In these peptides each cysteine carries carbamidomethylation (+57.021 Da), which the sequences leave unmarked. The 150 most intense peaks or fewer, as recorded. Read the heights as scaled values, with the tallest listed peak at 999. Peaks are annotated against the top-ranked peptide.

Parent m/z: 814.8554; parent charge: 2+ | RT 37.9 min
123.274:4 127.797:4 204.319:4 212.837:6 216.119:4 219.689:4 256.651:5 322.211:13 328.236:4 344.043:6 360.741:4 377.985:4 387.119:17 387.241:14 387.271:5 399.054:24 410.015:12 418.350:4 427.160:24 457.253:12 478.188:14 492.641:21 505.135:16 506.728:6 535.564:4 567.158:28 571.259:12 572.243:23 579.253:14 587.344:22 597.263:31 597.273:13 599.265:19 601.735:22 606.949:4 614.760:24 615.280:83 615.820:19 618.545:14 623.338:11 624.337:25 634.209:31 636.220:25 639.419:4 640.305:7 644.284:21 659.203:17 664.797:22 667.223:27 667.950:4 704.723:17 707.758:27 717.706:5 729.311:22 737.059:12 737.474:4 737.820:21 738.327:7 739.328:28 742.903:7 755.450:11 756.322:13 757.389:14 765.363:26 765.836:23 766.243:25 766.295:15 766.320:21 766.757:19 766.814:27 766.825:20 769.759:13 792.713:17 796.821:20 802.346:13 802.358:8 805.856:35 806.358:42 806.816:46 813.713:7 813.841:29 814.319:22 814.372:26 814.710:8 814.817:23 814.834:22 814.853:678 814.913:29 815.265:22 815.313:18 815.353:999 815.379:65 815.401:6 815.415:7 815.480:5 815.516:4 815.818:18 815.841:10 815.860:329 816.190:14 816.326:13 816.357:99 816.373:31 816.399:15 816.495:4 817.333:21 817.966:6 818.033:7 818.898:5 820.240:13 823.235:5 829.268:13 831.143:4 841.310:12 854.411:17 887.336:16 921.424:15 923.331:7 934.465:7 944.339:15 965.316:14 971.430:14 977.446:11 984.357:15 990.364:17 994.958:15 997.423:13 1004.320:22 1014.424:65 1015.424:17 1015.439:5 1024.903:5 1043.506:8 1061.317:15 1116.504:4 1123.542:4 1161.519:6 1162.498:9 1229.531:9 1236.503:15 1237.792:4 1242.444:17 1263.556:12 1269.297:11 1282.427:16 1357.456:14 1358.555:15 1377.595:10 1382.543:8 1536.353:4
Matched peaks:
ion	m/z
y3 +VLR	387.271
y6 +Y(ph)GD	802.346
y8 +PD	1014.424
y9 +F	1161.519
y11 +DT	1377.595
y12²⁺ +P	737.820
y13²⁺ +G	766.320
b6	615.280
b11	1242.444
y8-NH3	997.423
y9-H2O²⁺	572.243
y12-NH3²⁺	729.311
b6-H2O	597.263
precursor-H2O²⁺	805.856
precursor-NH3²⁺	806.358
precursor²⁺	814.853
y12²⁺ M+1	738.327
y13²⁺ M+1	766.814
y13²⁺ M+1	766.825
y8 M+1	1015.424
Shortlist: {"PGPDTFPDY(ph)GDVLR": "99%"}
Mods: phosphorylation on Y9 | Calculated mass: 1627.6920 Da | Matched intensity: 26% | Source protein: Death domain-associated protein 6 (DAXX, Q9UER7) | Location: 278-291 | Measured neutral mass: 1627.696 Da

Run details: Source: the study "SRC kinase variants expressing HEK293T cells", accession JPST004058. Species: Homo sapiens. Experimental condition: strain: HEK293T; material: cell lysate; extract: TiO2 phosphopeptide enrichment. Protease used: trypsin.